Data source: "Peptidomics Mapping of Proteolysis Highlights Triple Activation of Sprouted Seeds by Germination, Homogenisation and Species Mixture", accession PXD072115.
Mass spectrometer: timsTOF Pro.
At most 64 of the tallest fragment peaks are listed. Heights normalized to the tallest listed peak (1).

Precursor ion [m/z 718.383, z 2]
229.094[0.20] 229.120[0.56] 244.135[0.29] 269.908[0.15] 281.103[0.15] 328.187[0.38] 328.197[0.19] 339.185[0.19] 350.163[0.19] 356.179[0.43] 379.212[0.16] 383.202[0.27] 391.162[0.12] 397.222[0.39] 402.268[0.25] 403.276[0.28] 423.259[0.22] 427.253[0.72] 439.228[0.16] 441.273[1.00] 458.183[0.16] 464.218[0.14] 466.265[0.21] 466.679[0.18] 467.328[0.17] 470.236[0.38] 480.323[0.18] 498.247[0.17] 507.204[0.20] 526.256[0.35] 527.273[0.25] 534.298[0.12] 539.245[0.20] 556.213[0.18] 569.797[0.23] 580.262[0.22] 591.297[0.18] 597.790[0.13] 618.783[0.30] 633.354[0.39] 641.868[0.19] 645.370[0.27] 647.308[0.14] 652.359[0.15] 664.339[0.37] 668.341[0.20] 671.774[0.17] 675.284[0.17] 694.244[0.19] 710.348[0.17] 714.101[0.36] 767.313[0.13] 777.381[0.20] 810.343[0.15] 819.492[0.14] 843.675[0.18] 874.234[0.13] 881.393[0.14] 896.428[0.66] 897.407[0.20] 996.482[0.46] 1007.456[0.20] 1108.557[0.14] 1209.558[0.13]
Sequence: IDVLVNNAAEQHL
Chance of being right: 99%
Alternative assignments: nothing close
Modifications: none
Chemical formula: C62H102N18O21
Calculated monoisotopic mass: 1434.7467 Da
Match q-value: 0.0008
Termini: one end was not made by the enzyme
Order not fixed by the main ion series: I1-D2, Q11-L13
Fragment ions: 229.120 = b2 | 328.187 = b3 | 379.212 = y3-H2O | 397.222 = y3 | 423.259 = b4-H2O | 441.273 = b4 | 498.247 = y9^2 | 526.256 = y4 | 580.262 = y5-NH3 | 668.341 = y6 | 896.428 = y8 | 1108.557 = y10